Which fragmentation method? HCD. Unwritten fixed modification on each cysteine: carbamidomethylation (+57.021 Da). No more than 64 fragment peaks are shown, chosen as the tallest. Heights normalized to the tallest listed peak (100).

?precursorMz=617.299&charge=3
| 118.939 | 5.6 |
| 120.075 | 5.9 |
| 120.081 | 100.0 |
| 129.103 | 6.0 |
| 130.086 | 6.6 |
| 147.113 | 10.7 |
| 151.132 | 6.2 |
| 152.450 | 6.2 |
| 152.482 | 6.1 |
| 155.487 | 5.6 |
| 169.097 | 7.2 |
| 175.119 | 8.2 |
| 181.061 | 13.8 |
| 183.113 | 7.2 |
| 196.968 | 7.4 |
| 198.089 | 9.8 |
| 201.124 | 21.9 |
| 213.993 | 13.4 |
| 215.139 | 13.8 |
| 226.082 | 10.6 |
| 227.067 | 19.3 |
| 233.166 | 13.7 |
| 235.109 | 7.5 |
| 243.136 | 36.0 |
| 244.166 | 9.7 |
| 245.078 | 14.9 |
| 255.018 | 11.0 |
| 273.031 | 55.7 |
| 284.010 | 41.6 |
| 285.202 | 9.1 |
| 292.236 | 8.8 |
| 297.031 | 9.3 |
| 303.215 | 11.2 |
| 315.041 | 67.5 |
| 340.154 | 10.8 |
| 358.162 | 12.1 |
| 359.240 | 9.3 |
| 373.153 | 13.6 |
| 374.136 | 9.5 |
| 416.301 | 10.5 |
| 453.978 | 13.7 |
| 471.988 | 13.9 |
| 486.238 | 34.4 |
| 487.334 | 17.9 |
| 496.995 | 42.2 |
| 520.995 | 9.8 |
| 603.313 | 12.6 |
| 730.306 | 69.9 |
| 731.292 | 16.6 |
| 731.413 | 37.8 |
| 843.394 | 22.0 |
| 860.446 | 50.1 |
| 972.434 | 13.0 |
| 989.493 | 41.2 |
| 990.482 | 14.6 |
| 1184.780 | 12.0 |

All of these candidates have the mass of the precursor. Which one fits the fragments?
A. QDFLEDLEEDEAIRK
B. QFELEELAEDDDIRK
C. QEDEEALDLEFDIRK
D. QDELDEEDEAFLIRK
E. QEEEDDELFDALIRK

QDFLEDLEEDEAIRK, candidate A. How many b and y ions does each candidate match? 7 for A, 3 for B, 3 for C, 3 for D and 3 for E.

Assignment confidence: almost certain, 99%
Assignments: 120.081 [immonium F], 730.306 [b6-18], 860.446 [y7], 989.493 [y8], 731.413 [y6], 243.136 [int LE], 486.238 [b4-18], 843.394 [b7-18], 227.067 [b2-17], 487.334 [y4], 731.292 [b6-17], 245.078 [int ED], 215.139 [int LE-28], 373.153 [b3-18], 972.434 [b8-18], 358.162 [int LED], 303.215 [y2], 340.154 [int LED-18], 147.113 [y1], 226.082 [b2-18], 416.301 [y3], 374.136 [b3-17], 285.202 [y2-18], 130.086 [y1-17], 129.103 [y1-18]